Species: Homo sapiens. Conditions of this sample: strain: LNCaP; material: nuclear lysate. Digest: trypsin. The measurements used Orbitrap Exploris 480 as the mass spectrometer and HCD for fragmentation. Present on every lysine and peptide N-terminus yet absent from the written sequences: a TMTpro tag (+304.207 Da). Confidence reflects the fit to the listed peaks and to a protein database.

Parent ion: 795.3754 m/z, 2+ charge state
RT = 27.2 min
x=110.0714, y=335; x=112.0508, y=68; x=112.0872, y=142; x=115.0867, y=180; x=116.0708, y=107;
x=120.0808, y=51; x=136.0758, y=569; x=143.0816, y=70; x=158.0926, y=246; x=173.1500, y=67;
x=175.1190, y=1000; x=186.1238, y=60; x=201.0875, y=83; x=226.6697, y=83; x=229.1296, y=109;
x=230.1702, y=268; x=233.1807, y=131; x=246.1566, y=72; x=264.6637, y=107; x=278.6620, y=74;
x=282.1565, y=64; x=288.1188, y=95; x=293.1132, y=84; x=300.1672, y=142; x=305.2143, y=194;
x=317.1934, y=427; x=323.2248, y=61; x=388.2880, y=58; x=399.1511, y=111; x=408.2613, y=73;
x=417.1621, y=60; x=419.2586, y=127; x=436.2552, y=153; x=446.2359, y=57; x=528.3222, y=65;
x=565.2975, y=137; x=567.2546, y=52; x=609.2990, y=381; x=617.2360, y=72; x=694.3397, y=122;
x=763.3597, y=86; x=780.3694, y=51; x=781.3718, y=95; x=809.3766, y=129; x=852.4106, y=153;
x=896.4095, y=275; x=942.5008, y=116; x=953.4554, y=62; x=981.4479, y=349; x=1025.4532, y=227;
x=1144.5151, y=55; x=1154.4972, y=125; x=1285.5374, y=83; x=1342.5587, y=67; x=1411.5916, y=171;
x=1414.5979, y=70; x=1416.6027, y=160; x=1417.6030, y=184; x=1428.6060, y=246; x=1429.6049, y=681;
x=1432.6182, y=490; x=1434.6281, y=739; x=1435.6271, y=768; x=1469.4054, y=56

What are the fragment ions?
175.1190	y1
246.1566	y2
317.1934	y3
446.2359	y4
609.2990	y5
809.3766	y7
896.4095	y8
1025.4532	y9
1154.4972	y10
436.2552	b1
565.2975	b2
694.3397	b3
781.3718	b4
852.4106	b5
981.4479	b6
1144.5151	b7
158.0926	y1-NH3
229.1296	y2-NH3
300.1672	y3-NH3
763.3597	b4-H2O
408.2613	a1
953.4554	a6
115.0867	internal AA-CO
143.0816	internal AA
201.0875	internal AE
288.1188	internal ESA
293.1132	internal EY
417.1621	internal EESA
112.0872	Imm-R-NH3
136.0758	Imm-Y
305.2143	tag ion

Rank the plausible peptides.
MEESAEYEAAR
Conf.: near certain, 99%

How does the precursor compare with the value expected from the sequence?
The expected m/z is 795.3755, making the error -0.1 ppm.